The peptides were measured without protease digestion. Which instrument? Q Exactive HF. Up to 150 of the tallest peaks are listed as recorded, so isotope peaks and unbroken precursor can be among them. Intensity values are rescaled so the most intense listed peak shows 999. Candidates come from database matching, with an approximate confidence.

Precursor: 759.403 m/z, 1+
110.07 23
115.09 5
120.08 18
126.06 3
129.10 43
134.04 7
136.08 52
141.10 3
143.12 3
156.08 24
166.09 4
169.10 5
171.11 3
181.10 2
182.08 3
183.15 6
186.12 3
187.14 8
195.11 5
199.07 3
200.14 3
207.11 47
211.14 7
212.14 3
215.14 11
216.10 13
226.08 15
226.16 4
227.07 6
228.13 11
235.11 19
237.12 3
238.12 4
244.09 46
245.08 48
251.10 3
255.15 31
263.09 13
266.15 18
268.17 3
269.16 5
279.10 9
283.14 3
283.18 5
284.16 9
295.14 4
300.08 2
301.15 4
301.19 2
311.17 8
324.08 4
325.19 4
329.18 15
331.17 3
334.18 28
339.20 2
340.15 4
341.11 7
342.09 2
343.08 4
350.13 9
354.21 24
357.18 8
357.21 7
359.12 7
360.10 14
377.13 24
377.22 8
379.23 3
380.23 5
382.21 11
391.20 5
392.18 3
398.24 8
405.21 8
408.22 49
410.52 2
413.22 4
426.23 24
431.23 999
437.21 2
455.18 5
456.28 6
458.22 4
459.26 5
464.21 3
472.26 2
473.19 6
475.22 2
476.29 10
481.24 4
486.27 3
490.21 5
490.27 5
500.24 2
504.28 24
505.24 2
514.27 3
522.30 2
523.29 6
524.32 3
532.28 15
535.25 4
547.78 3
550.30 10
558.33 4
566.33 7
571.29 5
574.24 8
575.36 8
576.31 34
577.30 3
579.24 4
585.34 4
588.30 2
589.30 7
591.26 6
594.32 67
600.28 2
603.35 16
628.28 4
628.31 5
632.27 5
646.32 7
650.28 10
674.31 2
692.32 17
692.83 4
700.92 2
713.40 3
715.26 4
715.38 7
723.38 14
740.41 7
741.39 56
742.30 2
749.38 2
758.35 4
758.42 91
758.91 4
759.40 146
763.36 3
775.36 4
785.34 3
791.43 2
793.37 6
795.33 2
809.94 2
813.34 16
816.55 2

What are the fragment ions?
120.08 Imm-F; 141.10 internal PA-CO; 143.12 a(2)+; 166.09 y(1)+; 169.10 internal PA; 171.11 b(2)+; 195.11 internal PP; 200.14 a(3)+; 216.10 internal GGT; 228.13 b(3)+; 237.12 y(2)+; 266.15 internal PPA; 301.19 a(4)+; 311.17 b(4)-H2O+; 329.18 b(4)+; 334.18 y(3)+; 398.24 a(5)+; 408.22 b(5)-H2O+; 413.22 y(4)-H2O+; 426.23 b(5)+; 431.23 y(4)+; 514.27 y(5)-H2O+; 523.29 b(6)+; 532.28 y(5)+; 566.33 a(7)+; 571.29 y(6)-H2O+; 576.31 b(7)-H2O+; 589.30 y(6)+; 594.32 b(7)+; 628.31 y(7)-H2O+; 646.32 y(7)+; 741.39 p-H2O+; 759.40 p+

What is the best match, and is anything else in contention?
IGGTPPAF, probability 98%

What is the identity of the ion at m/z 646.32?
At m/z 646.32 the ion is y(7)+, which denotes the last 7 residues (GGTPPAF), charge 1+.

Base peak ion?
At m/z 431.23 the ion is y(4)+, which denotes the last 4 residues (PPAF), charge 1+.

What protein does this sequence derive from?
Non-POU domain-containing octamer-binding protein (NONO, Q15233, Homo sapiens), residues 447 to 454.